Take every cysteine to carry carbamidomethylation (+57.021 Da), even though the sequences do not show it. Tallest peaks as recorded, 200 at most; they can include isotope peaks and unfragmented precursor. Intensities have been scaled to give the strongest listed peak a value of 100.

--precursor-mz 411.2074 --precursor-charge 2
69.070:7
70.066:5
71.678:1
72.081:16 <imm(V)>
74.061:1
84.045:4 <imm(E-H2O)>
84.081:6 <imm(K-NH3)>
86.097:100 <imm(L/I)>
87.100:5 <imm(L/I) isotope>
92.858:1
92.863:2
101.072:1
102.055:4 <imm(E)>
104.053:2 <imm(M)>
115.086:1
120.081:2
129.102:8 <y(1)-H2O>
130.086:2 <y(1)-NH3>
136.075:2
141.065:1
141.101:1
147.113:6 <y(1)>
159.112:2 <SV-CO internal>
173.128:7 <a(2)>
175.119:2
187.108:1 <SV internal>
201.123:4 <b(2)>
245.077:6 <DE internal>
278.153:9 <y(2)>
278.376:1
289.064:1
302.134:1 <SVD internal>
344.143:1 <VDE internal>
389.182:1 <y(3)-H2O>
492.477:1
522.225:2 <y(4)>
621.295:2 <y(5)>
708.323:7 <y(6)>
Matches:
1. ISVDEMK (98%)
Precursor error: +0.2 ppm
Cleavages seen: 5 of 6
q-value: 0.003
Order not fixed by the main ion series: D4-E5

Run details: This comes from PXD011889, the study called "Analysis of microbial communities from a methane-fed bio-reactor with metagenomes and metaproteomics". The enzyme used for digestion was trypsin. The measurements used Q Exactive Plus as the mass spectrometer and HCD for fragmentation.